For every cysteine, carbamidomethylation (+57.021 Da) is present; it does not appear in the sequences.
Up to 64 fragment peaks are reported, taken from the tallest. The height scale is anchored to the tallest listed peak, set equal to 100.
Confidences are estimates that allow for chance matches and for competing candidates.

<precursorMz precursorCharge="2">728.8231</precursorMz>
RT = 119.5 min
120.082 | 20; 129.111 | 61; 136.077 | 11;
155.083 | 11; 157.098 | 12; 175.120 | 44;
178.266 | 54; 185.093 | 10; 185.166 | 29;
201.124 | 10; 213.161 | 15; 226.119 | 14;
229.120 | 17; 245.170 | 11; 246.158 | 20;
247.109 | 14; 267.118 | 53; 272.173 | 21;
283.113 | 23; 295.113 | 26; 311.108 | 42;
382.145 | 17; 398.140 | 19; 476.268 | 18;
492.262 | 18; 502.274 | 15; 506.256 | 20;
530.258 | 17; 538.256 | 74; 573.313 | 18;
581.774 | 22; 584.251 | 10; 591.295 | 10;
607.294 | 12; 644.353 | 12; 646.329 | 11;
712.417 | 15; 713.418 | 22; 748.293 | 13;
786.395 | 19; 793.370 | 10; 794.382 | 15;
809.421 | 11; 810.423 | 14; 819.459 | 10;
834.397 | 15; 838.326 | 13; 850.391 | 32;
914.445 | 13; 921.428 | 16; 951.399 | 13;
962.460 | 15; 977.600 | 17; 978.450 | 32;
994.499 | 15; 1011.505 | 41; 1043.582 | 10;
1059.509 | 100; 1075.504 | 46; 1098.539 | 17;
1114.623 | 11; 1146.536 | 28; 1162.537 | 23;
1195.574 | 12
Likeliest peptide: MYSPGAGWDGIM(ox)R (prob. 98%)
Monoisotopic mass: 1455.6275 Da; Error: +2.8 ppm; From protein: Cytochrome p450 monooxygenase protein (RHE_PD00252, Q8KLD9); Position in protein: 279-291; Observed mass: 1455.632 Da
What each peak is:
immonium Y 136.08
y1 175.12
internal-PGA 226.12
a2 267.12
b2 295.11
b3 382.15
y4 492.26
y10-CH4SO++ 506.26
y10++ 538.26
y11++ 581.77
internal-PGAGWD 584.25
y5 607.29
y7-CH4SO 786.40
y6 793.37
y7 850.39
y8 921.43
y9 978.45
y10-CH4SO 1011.51
y10 1075.50
y11-CH4SO 1098.54
y11 1162.54

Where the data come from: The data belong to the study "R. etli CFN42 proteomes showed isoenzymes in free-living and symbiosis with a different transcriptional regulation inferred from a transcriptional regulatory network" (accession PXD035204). The material is from Rhizobium etli CFN 42. Cells lysed in urea/CHAPS, reduced, alkylated with IAA, ethanol-precipitated, lysines chemically acetylated, trypsin-digested, SDC removed; nano-LC-MS/MS on Orbitrap, MaxQuant label-free identification. The sample: strain: CFN42; material: bacteroids from root nodules; setting: symbiosis with Phaseolus vulgaris; time: 18 days post-inoculation. Proteins were proteolysed with trypsin. Instrument used: LTQ. Fragmentation used: HCD.